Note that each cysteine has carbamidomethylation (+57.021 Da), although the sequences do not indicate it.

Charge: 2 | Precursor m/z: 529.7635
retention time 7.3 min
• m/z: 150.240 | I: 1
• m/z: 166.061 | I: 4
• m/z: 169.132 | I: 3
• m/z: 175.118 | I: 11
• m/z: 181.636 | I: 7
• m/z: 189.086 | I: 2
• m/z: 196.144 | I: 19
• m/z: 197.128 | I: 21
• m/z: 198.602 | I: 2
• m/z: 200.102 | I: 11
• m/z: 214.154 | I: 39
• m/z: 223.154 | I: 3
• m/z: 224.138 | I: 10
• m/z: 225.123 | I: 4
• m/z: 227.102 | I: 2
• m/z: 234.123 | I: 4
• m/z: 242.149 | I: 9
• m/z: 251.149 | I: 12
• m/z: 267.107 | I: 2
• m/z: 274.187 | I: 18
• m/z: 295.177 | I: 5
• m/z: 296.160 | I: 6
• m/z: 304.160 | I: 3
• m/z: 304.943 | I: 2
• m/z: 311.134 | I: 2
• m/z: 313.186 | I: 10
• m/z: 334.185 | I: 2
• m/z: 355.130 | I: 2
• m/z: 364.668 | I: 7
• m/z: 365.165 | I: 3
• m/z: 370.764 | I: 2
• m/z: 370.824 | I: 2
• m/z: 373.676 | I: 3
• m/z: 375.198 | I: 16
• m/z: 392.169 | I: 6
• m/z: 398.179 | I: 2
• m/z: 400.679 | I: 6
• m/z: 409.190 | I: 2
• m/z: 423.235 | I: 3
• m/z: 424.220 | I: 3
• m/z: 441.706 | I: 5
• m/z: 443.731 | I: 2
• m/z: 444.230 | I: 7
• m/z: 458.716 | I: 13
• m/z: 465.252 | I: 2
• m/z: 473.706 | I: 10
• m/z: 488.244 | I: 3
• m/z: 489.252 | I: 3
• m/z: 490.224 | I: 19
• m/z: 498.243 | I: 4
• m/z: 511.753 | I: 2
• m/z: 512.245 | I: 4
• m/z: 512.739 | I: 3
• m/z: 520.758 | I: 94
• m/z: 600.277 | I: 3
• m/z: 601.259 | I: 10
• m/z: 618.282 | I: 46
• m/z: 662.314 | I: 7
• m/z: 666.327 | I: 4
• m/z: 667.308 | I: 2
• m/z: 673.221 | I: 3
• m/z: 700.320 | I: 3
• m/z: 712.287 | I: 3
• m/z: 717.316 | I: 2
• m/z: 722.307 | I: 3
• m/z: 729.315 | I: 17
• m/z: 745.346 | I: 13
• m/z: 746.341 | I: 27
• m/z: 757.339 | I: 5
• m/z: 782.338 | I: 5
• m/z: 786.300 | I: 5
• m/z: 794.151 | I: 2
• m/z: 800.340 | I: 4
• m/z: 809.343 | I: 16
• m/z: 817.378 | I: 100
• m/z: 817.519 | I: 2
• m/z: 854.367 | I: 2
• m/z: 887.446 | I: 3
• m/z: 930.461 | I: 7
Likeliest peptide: QIAQQDAER
Assignment confidence: secure, 99%
Theoretical neutral mass: 1057.5152 Da | Share of listed intensity explained: 64% | Bonds covered: 8 of 8 | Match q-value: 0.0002 | Species: Saccharomyces cerevisiae | Neutral mass: 1057.512 Da | Residues whose order the peaks leave open: none
Fragment assignments: y_1 (175.118) | internal AQ (200.102) | a_2 (214.154) | b_2-18 (224.138) | b_2-17 (225.123) | b_2 (242.149) | b_3-18 (295.177) | b_3-17 (296.160) | y_2 (304.160) | b_3 (313.186) | y_6-18^2+ (364.668) | y_6^2+ (373.676) | y_3 (375.198) | y_7-17^2+ (400.679) | y_7^2+ (409.190) | b_4-18 (423.235) | b_4-17 (424.220) | y_4 (490.224) | p-18^2+ (520.758) | y_5-18 (600.277) | y_5-17 (601.259) | y_5 (618.282) | b_6-17 (667.308) | y_6-17 (729.315) | y_6 (746.341) | y_7 (817.378) | y_8 (930.461)

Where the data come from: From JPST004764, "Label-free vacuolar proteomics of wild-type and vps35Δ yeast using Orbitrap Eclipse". The sample was obtained from Saccharomyces cerevisiae. Experimental condition: strain: BY4741; material: isolated vacuoles; genotype: wild type; time: stationary phase. The peptides result from digestion with trypsin. Setup: Orbitrap Eclipse, HCD.